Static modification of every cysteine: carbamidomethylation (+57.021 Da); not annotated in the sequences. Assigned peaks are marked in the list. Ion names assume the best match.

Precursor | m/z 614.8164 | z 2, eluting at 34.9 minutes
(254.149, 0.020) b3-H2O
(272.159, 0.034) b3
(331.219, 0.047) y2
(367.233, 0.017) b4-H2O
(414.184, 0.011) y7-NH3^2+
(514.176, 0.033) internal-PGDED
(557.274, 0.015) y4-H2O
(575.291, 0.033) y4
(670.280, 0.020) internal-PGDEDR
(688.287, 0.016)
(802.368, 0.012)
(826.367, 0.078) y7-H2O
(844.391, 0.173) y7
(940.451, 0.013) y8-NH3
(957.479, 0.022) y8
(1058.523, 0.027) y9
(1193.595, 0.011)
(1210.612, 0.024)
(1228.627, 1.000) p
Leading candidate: GLTLPGDEDRR
Assignment confidence: 99%
Next best: none found
Formula: C50H85N17O19
Mass error: -2.0 ppm
Source protein: 2-oxoglutarate dehydrogenase E1 component (sucA, A0A0H3C4B5)
Position in protein: 576-586
Termini: one end was not made by the enzyme
Order not shown by the fragments: G1-L2, P5-D7, E8-D9

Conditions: The sample was taken from Caulobacter vibrioides NA1000. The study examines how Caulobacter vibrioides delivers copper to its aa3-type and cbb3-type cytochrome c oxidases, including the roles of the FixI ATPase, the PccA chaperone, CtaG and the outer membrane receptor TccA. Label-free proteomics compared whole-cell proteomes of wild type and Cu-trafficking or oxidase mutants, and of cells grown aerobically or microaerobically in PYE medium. Recorded for this sample: strain: NA1000; material: whole cells. The protease here was trypsin. The data come from timsTOF Pro.